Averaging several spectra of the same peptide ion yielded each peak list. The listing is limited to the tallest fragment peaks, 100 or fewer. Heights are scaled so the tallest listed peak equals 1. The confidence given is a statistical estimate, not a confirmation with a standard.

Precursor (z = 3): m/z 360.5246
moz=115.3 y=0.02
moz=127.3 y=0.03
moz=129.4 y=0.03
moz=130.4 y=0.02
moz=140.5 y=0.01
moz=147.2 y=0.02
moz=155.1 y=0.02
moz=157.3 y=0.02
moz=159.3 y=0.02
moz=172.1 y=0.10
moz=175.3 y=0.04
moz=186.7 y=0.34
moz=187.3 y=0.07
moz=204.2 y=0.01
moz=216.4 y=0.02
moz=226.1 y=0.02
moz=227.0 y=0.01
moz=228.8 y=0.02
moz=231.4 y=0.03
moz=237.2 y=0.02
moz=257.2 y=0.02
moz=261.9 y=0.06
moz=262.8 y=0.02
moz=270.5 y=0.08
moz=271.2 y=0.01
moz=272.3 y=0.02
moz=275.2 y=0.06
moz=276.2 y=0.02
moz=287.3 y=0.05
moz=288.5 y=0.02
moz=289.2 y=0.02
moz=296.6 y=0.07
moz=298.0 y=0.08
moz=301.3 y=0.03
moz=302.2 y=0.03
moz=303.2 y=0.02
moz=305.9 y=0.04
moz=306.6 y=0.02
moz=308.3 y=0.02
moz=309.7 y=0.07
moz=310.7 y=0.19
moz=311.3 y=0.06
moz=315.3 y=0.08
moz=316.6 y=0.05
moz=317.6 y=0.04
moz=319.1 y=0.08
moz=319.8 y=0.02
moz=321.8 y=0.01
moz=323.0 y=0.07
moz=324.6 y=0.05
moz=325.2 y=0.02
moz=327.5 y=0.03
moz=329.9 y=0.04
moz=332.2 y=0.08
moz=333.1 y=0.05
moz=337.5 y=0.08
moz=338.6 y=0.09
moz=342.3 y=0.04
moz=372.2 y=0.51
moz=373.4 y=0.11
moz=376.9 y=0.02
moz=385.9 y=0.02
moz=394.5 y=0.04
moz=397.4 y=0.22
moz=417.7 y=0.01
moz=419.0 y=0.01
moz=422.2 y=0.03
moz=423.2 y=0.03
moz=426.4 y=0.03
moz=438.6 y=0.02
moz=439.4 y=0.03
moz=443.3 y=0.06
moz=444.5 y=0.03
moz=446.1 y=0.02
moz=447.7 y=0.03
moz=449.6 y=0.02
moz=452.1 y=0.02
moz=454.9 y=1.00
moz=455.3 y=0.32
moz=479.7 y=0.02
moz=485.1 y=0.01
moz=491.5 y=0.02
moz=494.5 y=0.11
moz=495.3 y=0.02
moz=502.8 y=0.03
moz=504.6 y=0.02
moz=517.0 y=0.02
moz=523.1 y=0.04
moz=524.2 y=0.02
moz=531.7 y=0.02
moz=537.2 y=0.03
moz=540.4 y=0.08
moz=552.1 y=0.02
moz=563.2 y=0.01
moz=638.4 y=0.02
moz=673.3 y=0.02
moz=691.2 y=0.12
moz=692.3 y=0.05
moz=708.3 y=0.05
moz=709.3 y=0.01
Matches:
1. GNDRPPAPAGK | 99%
PTMs: none; Formula: C45H74N16O15; Calculated monoisotopic mass: 1078.5520 Da; Share of listed intensity explained: 44%; Bond coverage: 4 of 10; From protein: Protein-methionine-sulfoxide reductase catalytic subunit MsrP (msrP, P76342); Protein's organism: Escherichia coli; Order not fixed by the main ion series: G1-N2, R4-A7, A9-K11
Labelled peaks:
172.1  b2
186.7  y4(2+)
270.5  y6(2+) or b5(2+)
275.2  y3
319.1  b6(2+) or y7(2+)
372.2  y4
373.4  y4 iso1
397.4  y8(2+)
454.9  y9(2+)
540.4  y6 or b5
708.3  b7
709.3  b7 iso1

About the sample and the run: Source species: Escherichia coli. For these spectra the fragmentation method was CID. The fragment scans are low resolution (about ±0.5 m/z).